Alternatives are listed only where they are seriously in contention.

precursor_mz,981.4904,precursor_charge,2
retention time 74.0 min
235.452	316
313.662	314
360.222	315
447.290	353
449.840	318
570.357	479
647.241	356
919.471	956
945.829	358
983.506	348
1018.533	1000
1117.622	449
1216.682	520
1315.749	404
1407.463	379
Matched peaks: 360.222 y4; 647.241 b5; 919.471 y11; 1018.533 y12; 1117.622 y13; 1216.682 y14; 1315.749 y15
Best match: [Acetyl]-SNKC[Carbamidomethyl]DVVVVGGGISGMAAAK
Probability correct: 90%
Modified residues: acetylation on the N-terminus and carbamidomethylation on C4
Precursor error: -2.4 ppm
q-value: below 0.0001
Stretches of unproven order: S1-D5, G10-M16, A17-K20

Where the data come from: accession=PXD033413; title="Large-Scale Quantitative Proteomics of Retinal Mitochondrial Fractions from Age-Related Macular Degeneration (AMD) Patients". The sample was prepared from Homo sapiens. Sample details: material: retinal pigment epithelium, organelle-enriched fraction; clinical group: early AMD (Minnesota Grading System stage 2). For digestion, trypsin was used. MS instrument: Orbitrap Fusion Lumos.